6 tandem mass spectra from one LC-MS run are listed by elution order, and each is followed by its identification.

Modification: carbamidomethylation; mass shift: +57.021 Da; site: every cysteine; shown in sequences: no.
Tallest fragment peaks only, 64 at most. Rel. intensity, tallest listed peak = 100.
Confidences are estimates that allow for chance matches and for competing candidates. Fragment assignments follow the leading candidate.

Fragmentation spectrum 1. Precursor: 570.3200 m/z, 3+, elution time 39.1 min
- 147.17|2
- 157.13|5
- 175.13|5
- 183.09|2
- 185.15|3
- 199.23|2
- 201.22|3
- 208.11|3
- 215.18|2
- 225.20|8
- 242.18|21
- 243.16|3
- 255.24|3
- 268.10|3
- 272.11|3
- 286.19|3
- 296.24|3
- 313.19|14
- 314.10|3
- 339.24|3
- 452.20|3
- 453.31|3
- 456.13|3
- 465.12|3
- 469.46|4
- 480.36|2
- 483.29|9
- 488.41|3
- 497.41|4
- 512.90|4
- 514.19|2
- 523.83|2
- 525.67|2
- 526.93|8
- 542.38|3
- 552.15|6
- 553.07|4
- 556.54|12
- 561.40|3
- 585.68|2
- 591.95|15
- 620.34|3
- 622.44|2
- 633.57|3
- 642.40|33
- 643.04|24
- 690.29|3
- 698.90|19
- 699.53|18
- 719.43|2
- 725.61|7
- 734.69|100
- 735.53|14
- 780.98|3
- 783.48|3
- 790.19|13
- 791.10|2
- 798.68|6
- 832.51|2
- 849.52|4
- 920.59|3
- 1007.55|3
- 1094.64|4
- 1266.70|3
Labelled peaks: 175.13 [y1], 225.20 [b2-NH3], 242.18 [b2], 272.11 [y2], 296.24 [b3-NH3], 313.19 [b3], 469.46 [y8(2+)], 483.29 [y4], 512.90 [y9(2+)], 526.93 [b11-H2O(2+) or y15-H2O(3+)], 556.54 [y10(2+)], 591.95 [y11(2+)], 642.40 [y12(2+)], 698.90 [y13(2+)], 719.43 [b14(2+)], 734.69 [y14(2+)], 790.19 [y15-NH3(2+)], 798.68 [y15(2+)], 849.52 [y7-NH3], 1007.55 [y9-NH3], 1266.70 [y12-NH3]
Proposed sequence: LQAITASSANLRPNPR 99%
Mods: none
Molecular formula: C72H125N25O23
Protein match: Lysine-specific demethylase 2A (Kdm2a, P59997)
Taxon: Mus musculus
Measured neutral mass: 1707.938 Da

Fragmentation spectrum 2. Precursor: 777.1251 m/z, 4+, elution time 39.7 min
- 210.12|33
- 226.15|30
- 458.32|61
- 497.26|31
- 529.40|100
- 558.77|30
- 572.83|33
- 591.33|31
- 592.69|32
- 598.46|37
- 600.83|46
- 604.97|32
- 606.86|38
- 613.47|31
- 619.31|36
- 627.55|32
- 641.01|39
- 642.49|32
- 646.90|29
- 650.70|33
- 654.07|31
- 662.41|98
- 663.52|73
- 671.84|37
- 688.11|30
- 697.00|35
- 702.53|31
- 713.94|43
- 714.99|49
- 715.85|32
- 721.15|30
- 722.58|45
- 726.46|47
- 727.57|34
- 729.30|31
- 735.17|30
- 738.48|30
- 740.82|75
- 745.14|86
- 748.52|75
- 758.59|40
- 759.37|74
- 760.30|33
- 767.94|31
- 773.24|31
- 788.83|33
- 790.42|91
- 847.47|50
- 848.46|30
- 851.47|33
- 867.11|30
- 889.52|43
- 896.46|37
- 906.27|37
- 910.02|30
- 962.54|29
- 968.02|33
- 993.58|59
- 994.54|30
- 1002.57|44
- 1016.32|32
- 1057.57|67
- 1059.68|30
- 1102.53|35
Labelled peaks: 458.32 [y4], 558.77 [b14(2+)], 591.33 [b8], 662.41 [y6], 748.52 [b19(2+)], 790.42 [y7], 962.54 [b12], 1057.57 [y10], 1102.53 [b28(2+)]
Proposed sequence: GGAGPPGPEGGKGPAGPPGPPGASGSPGLQGM(ox)PGER 90%
Mods: oxidation on M32
Molecular formula: C131H205N41O45S
Protein match: Collagen alpha-1(III) chain (Col3a1, P08121)
Taxon: Mus musculus
Measured neutral mass: 3104.471 Da

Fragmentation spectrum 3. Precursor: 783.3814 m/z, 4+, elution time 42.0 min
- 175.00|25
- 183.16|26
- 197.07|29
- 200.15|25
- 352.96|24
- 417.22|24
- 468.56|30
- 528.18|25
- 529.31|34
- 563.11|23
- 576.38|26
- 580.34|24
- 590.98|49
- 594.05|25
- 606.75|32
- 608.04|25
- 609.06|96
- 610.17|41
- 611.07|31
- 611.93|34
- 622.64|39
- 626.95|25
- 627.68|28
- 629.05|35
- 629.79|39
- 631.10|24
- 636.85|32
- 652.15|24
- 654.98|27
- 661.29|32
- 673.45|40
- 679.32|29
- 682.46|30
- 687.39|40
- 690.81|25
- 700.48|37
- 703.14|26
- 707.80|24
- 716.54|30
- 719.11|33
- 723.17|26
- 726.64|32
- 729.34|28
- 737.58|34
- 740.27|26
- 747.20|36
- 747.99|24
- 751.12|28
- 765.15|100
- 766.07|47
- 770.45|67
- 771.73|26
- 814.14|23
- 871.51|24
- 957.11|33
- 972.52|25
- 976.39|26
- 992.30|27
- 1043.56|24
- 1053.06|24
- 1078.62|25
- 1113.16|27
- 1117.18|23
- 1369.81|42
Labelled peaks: 200.15 [a2], 529.31 [b5 or y5], 673.45 [y7], 770.45 [y8 or b8], 871.51 [y9], 972.52 [y10], 1043.56 [y11], 1369.81 [y15]
Proposed sequence: QVM(ox)GPSGPGFHGNVVSGHPASAATTPGSPSLGR 90%
Mods: oxidation on M3
Molecular formula: C133H208N42O44S
Protein match: Tensin-1 (Tns1, E9Q0S6)
Taxon: Mus musculus
Measured neutral mass: 3129.496 Da

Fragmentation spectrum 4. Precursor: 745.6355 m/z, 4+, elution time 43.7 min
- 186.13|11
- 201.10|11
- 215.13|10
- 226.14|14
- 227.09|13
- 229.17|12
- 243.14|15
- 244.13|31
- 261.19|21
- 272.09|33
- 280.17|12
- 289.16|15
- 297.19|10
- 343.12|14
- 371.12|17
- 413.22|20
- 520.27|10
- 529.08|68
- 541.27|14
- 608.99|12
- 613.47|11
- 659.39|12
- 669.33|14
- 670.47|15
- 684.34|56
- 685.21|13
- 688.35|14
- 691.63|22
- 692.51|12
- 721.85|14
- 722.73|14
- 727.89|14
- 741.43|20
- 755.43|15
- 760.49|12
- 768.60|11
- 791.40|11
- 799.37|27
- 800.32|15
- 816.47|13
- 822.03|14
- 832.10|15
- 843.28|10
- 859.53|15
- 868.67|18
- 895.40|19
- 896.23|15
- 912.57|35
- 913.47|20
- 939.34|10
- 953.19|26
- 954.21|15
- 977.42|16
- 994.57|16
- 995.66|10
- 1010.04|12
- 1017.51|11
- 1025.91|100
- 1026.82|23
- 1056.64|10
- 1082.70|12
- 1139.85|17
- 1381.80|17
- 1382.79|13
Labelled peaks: 243.14 [y2-H2O], 244.13 [y2-NH3], 261.19 [y2], 272.09 [b2-NH3], 289.16 [b2], 371.12 [b3-NH3], 529.08 [y9(2+)], 608.99 [y16(3+)], 659.39 [y6], 684.34 [y18(3+) or b6-H2O], 691.63 [y12(2+)], 721.85 [y19(3+)], 741.43 [prec-H2O(4+)], 755.43 [y13(2+) or y7-NH3], 799.37 [b7-H2O], 800.32 [b7-H2O+i], 822.03 [y22(3+)], 912.57 [y16(2+)], 977.42 [y17(2+)], 1025.91 [y18(2+)], 1056.64 [y9], 1139.85 [y20(2+)], 1381.80 [y12], 1382.79 [y12+i]
Proposed sequence: QCVENADLPEGEKKPIDQRLEGIVNK 99%
Mods: only the fixed ones
Molecular formula: C126H211N37O44S
Protein match: 26S proteasome non-ATPase regulatory subunit 1 (Psmd1, Q3TXS7)
Taxon: Mus musculus
Measured neutral mass: 2978.513 Da

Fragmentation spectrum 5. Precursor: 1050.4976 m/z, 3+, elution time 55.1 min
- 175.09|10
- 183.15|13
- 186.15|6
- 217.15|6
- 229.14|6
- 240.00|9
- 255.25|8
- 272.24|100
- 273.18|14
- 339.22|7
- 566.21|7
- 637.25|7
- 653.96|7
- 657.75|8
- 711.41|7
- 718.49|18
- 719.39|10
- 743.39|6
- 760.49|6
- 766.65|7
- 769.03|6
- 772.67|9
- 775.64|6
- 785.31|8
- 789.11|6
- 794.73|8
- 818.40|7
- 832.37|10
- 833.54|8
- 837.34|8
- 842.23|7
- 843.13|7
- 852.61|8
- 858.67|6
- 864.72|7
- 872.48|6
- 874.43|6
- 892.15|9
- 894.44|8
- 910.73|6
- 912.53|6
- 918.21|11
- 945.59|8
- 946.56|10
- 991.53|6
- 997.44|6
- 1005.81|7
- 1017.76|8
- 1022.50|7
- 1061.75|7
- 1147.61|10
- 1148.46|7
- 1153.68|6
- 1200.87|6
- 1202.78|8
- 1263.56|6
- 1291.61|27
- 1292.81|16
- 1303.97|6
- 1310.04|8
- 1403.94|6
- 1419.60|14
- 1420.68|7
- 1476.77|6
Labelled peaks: 175.09 [y1], 272.24 [y2], 718.49 [y6], 719.39 [y6+i], 743.39 [a8], 832.37 [y7], 945.59 [y8], 1147.61 [y10], 1148.46 [y10+i], 1263.56 [a13], 1291.61 [y12 or b13], 1419.60 [y13 or b14]
Proposed sequence: GSLSTTSHFSSQAQTPIQGSSDLNPFSDPR 90%
Mods: none
Molecular formula: C133H205N39O50
Protein match: Runt-related transcription factor 3 (Runx3, Q64131)
Taxon: Mus musculus
Measured neutral mass: 3148.471 Da

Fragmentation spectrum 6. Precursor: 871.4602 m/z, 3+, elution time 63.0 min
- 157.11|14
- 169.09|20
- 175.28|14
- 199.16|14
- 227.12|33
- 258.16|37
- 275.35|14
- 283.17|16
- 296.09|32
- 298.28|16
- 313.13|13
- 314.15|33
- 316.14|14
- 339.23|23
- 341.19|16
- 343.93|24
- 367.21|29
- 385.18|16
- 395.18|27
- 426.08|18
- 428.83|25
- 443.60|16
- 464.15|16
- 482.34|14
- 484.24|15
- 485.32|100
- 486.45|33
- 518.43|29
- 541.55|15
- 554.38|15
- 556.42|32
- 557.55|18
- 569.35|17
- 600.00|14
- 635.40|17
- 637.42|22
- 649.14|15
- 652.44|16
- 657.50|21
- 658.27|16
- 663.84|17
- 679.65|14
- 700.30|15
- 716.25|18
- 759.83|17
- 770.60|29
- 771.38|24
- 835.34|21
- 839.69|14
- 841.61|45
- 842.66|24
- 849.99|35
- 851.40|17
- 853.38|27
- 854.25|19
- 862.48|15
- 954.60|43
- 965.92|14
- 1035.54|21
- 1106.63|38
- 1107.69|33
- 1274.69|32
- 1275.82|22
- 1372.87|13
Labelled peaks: 275.35 [y2], 485.32 [y4], 486.45 [y4+i], 556.42 [y5], 657.50 [y6], 770.60 [y7], 841.61 [y8], 842.66 [y8+i], 851.40 [b8], 954.60 [y9], 1035.54 [b10], 1106.63 [b11], 1107.69 [b11+i], 1274.69 [b13], 1275.82 [b13+i]
Proposed sequence: GPTAFTEM(ox)LAAPAPESALAITAPIQK 90%
Mods: oxidation on M8
Molecular formula: C117H190N28O37S
Protein match: Nascent polypeptide-associated complex subunit alpha, muscle-specific form (Naca, P70670)
Taxon: Mus musculus
Measured neutral mass: 2611.359 Da

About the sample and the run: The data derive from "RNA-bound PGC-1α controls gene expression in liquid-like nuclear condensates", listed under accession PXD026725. The sample analysed here came from Mus musculus. The study asks how the C-terminal domain of the transcriptional coactivator PGC-1α binds RNA and assembles protein complexes in muscle cells. Recombinant His-tagged PGC-1α CTD was used to pull down interacting proteins from C2C12 myotube nuclear extracts, with or without RNase treatment, against no-bait controls; TMT proteomics was also performed. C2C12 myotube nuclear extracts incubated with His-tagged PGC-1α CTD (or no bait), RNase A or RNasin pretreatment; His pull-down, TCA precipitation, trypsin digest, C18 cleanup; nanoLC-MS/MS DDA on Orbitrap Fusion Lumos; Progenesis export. Digest: trypsin. Fragment tolerance: 0.5 m/z.